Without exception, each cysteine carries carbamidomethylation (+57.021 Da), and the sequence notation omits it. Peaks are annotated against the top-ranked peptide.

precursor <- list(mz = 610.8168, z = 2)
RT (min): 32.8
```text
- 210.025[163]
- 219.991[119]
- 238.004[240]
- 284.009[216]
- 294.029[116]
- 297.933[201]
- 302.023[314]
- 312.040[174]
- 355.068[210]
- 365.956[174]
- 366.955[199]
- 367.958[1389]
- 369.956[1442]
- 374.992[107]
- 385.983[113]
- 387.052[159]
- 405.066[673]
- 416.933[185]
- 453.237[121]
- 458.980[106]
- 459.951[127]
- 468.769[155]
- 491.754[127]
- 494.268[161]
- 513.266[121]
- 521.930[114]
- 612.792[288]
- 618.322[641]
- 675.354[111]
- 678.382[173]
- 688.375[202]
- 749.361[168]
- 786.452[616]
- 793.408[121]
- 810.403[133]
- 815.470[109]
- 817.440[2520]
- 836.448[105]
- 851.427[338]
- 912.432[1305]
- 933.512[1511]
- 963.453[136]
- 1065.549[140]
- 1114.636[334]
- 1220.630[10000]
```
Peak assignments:
678.38	y6+
836.45	y8+ +AS
933.51	y9+ +P
1065.55	b11+
1220.63	parent+
Candidate: SAEPASPKPSLH - 90%
PTMs: none
Mass error: -0.5 ppm
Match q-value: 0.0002
Protein match: YecA family protein (BFW87_09965, A0A1T2YYG2)
Organism: Pseudomonas fluorescens
Observed mass: 1219.619 Da

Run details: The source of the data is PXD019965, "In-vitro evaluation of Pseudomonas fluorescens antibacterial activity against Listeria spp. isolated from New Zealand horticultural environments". The sample under study is from Pseudomonas fluorescens. Cultures grown 24 h in BHI broth, pelleted; whole-cell lysates urea-denatured, cysteines alkylated with iodoacetamide, trypsin digested; nanoLC-MS/MS on TripleTOF 6600 with information-dependent acquisition, ProteinPilot search against UniProt P. fluorescens. The sample: material: cells; medium: BHI broth; time: 24 h growth; extract: whole-cell lysate, tryptic digest. Proteins were subjected to digestion with trypsin. The measurements were made on TripleTOF 6600.